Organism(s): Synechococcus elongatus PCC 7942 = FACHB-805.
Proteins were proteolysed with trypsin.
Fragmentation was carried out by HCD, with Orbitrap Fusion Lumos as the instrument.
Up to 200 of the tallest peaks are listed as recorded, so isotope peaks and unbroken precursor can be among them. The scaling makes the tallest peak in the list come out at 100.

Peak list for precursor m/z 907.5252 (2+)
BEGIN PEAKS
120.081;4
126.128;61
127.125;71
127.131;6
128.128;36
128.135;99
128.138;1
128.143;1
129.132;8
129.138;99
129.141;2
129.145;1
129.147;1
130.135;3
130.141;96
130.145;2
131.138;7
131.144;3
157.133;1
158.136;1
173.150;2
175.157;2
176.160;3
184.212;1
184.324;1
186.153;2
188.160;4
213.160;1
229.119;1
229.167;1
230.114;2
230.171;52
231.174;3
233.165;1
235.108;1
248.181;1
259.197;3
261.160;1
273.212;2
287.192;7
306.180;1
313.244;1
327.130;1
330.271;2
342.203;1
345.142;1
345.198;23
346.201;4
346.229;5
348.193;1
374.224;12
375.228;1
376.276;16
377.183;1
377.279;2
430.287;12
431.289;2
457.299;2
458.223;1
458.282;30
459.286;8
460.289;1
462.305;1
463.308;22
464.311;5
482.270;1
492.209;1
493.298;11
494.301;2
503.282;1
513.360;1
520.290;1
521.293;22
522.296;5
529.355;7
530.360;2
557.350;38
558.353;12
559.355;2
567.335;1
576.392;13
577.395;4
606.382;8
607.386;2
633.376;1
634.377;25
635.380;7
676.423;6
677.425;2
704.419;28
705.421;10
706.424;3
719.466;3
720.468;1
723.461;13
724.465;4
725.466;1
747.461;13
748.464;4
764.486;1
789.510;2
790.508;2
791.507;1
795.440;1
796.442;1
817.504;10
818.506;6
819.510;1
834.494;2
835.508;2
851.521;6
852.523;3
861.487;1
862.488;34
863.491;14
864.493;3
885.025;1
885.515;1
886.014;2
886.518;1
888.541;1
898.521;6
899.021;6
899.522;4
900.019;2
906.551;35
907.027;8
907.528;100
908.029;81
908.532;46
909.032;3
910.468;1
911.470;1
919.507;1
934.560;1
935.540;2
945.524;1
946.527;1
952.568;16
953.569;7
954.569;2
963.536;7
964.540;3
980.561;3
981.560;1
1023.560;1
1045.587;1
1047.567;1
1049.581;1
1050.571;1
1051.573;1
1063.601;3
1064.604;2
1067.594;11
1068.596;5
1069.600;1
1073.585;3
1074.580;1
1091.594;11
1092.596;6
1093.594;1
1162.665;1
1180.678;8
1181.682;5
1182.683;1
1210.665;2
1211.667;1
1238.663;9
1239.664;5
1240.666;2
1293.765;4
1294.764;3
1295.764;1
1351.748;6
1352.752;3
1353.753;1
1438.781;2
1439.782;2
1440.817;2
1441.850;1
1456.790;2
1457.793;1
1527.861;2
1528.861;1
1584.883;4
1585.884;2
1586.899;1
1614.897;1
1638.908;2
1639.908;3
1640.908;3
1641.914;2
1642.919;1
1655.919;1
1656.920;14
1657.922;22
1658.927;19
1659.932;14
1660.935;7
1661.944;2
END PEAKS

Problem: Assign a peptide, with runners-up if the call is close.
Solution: [TMT6plex]-GSFLLDTQFLSK[TMT6plex] (0.99)

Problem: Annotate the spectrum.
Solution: 376.276 = y(1) | 463.308 = y(2) | 576.392 = y(3) | 723.461 = y(4) | 851.521 = y(5) | 952.568 = y(6) | 1067.594 = y(7) | 1180.678 = y(8) | 1293.765 = y(9) | 1527.861 = y(11) | 287.192 = b(1) | 374.224 = b(2) | 521.293 = b(3) | 634.377 = b(4) | 747.461 = b(5) | 862.488 = b(6) | 963.536 = b(7) | 1091.594 = b(8) | 1238.663 = b(9) | 1351.748 = b(10) | 1438.781 = b(11) | 834.494 = y(5)-NH3 | 934.560 = y(6)-H2O | 935.540 = y(6)-NH3 | 1049.581 = y(7)-H2O | 1050.571 = y(7)-NH3 | 1162.665 = y(8)-H2O | 503.282 = b(3)-H2O | 945.524 = b(7)-H2O | 1073.585 = b(8)-H2O | 259.197 = a(1) | 346.229 = a(2) | 493.298 = a(3) | 606.382 = a(4) | 719.466 = a(5) | 1063.601 = a(8) | 1210.665 = a(9) | 898.521 = parent-H2O²⁺ | 907.528 = parent²⁺ | 229.119 = internal LD | 230.114 = internal TQ | 233.165 = internal FL-CO | 235.108 = internal SF | 261.160 = internal FL | 327.130 = internal DTQ-H2O | 342.203 = internal LLD | 345.142 = internal DTQ | 348.193 = internal SFL | 377.183 = internal TQF | 458.223 = internal LDTQ | 492.209 = internal DTQF | 120.081 = imm. F | 230.171 = intact tag | 126.128 = reporter | 127.125 = reporter | 127.131 = reporter | 128.128 = reporter | 128.135 = reporter | 128.138 = reporter | 129.132 = reporter | 129.138 = reporter | 129.141 = reporter | 129.145 = reporter | 130.135 = reporter | 130.141 = reporter | 130.145 = reporter | 131.138 = reporter | 131.144 = reporter | 231.174 = intact tag+i | 375.228 = b(2)+i | 377.279 = y(1)+i | 464.311 = y(2)+i | 494.301 = a(3)+i | 522.296 = b(3)+i | 577.395 = y(3)+i | 607.386 = a(4)+i | 635.380 = b(4)+i | 720.468 = a(5)+i | 724.465 = y(4)+i | 725.466 = y(4)+2i | 748.464 = b(5)+i | 852.523 = y(5)+i | 863.491 = b(6)+i | 864.493 = b(6)+2i | 899.021 = parent-H2O²⁺+i | 899.522 = parent-H2O²⁺+2i | 900.019 = parent-H2O²⁺+3i | 908.029 = parent²⁺+i | 908.532 = parent²⁺+2i | 909.032 = parent²⁺+3i | 946.527 = b(7)-H2O+i | 953.569 = y(6)+i | 954.569 = y(6)+2i | 964.540 = b(7)+i | 1051.573 = y(7)-NH3+i | 1064.604 = a(8)+i | 1068.596 = y(7)+i | 1069.600 = y(7)+2i | 1074.580 = b(8)-H2O+i | 1092.596 = b(8)+i | 1093.594 = b(8)+2i | 1181.682 = y(8)+i | 1182.683 = y(8)+2i | 1211.667 = a(9)+i | 1239.664 = b(9)+i | 1240.666 = b(9)+2i | 1294.764 = y(9)+i | 1295.764 = y(9)+2i | 1352.752 = b(10)+i | 1353.753 = b(10)+2i | 1439.782 = b(11)+i | 1528.861 = y(11)+i

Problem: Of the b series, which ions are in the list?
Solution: b1, b2, b3, b4, b5, b6, b7, b8, b9, b10 and b11.